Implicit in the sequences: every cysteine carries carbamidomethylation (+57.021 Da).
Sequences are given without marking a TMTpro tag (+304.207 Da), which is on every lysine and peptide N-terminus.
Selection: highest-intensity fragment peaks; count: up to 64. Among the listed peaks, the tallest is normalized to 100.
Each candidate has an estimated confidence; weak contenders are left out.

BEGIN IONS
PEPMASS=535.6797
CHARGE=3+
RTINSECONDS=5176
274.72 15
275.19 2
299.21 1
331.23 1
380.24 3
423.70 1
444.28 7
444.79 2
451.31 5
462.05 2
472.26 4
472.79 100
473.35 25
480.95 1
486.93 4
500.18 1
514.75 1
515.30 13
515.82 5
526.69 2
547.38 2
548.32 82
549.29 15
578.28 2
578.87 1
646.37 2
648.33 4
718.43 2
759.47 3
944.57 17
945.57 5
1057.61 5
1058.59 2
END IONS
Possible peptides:
- DLLLQGLPK [confident]
Monoisotopic mass: 1604.0158 Da
Error: +0.9 ppm
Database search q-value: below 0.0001
Taxon: Streptomyces formicae
Peak identities: 274.72 [y2^2+], 380.24 [b4^2+], 444.28 [b5^2+], 451.31 [y1], 472.79 [b6^2+], 515.30 [b2-H2O], 548.32 [y2], 549.29 [y2 13C], 646.37 [b3], 718.43 [y4], 759.47 [b4], 944.57 [b6], 945.57 [b6 13C], 1057.61 [b7], 1058.59 [b7 13C]

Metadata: The sample originates from Streptomyces formicae. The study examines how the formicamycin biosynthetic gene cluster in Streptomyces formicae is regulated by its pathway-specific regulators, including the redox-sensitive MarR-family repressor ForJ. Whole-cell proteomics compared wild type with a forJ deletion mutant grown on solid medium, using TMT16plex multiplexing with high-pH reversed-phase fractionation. Sample conditions: material: whole-cell biomass; medium: SFM agar; time: 5 days growth. The protease here was trypsin. Setup: Orbitrap Eclipse, CID. MS2 resolution: low (0.5 m/z tolerance).